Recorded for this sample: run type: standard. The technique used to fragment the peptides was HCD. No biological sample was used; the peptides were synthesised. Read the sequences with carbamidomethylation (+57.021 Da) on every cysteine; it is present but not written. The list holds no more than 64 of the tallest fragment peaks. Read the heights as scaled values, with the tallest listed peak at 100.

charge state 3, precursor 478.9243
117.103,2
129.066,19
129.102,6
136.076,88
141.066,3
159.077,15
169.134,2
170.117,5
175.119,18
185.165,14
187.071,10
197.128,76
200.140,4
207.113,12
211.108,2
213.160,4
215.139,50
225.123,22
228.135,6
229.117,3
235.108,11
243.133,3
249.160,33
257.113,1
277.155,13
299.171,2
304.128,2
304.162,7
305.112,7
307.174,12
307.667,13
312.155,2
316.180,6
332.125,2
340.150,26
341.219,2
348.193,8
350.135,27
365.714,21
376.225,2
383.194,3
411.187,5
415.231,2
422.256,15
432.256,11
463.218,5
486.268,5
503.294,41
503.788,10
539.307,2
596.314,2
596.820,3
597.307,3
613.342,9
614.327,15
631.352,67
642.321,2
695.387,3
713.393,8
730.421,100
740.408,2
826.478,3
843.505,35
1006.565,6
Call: EIDAYIVQAKER
Confidence in the match: 0.99
PTMs: none
Elemental formula: C63H103N17O21
Mass error: -0.3 ppm
Share of listed intensity explained: 84%
Residues whose order the peaks leave open: E1-I2
Interpreted peaks: imm(Y) = 136.08, int. DA-CO = 159.08, y(1) = 175.12, int. IV-CO = 185.17, int. DA = 187.07, int. AK = 200.14, int. AY-CO = 207.11, int. IV = 213.16, a(2) = 215.14, b(2)-H2O = 225.12, int. VQ = 228.14, int. ID = 229.12, int. AY = 235.11, b(2) = 243.13, int. YI-CO = 249.16, int. YI = 277.16, int. VQA = 299.17, y(2) = 304.16, y(5)-H2O^2+ = 307.17, y(5)-NH3^2+ = 307.67, y(5)^2+ = 316.18, b(3)-H2O = 340.15, int. IVQ = 341.22, int. AYI = 348.19, int. DAY = 350.14, y(6)^2+ = 365.71, int. YIV = 376.23, b(4)-H2O = 411.19, y(3)-NH3 = 415.23, y(7)^2+ = 422.26, y(3) = 432.26, int. IDAY = 463.22, y(4)-NH3 = 486.27, y(4) = 503.29, y(8)^2+ = 503.79, y(9)^2+ = 539.31, y(10)^2+ = 596.82, y(5)-H2O = 613.34, y(5)-NH3 = 614.33, y(5) = 631.35, y(6)-NH3 = 713.39, y(6) = 730.42, y(7)-NH3 = 826.48, y(7) = 843.51, y(8) = 1006.57